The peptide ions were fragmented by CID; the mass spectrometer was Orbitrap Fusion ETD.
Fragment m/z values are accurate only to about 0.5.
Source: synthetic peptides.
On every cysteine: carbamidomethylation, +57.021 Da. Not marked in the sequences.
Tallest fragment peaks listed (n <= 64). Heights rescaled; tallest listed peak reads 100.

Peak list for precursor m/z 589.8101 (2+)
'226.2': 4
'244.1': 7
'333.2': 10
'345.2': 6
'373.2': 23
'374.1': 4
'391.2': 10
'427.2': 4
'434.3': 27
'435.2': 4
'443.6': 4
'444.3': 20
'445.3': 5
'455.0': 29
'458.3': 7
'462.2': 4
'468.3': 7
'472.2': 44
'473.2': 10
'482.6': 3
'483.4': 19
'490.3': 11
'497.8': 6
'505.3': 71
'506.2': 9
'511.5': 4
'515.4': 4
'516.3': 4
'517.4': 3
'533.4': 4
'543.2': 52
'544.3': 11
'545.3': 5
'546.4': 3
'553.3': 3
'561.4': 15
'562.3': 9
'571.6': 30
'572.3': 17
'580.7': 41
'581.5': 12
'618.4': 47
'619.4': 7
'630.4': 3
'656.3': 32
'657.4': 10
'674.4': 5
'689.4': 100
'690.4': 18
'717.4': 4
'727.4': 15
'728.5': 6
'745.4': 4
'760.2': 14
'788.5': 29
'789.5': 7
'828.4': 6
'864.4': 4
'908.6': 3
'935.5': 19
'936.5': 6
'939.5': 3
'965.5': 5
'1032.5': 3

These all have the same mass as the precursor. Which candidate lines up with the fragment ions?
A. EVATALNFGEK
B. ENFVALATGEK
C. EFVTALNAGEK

B (ENFVALATGEK). Matching the b and y ions to the spectrum gives 3 for A, 16 for B and 2 for C.

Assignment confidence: very strong
Fragment annotation: b2-H2O at 226.2; b2 at 244.1; y3 at 333.2; y7²⁺ at 345.2; b3-H2O at 373.2; b3 at 391.2; y4 at 434.3; y4 isotope at 435.2; a4 at 462.2; y9²⁺ at 468.3; b4-H2O at 472.2; b4 at 490.3; y5 at 505.3; y5 isotope at 506.2; b5-H2O at 543.2; b5 at 561.4; p-H2O²⁺ at 580.7; y6 at 618.4; y6 isotope at 619.4; b6-H2O at 656.3; b6 at 674.4; y7 at 689.4; y7 isotope at 690.4; a7 at 717.4; b7-H2O at 727.4; b7 at 745.4; y8 at 788.5; y8 isotope at 789.5; b8-H2O at 828.4; y9 at 935.5; y9 isotope at 936.5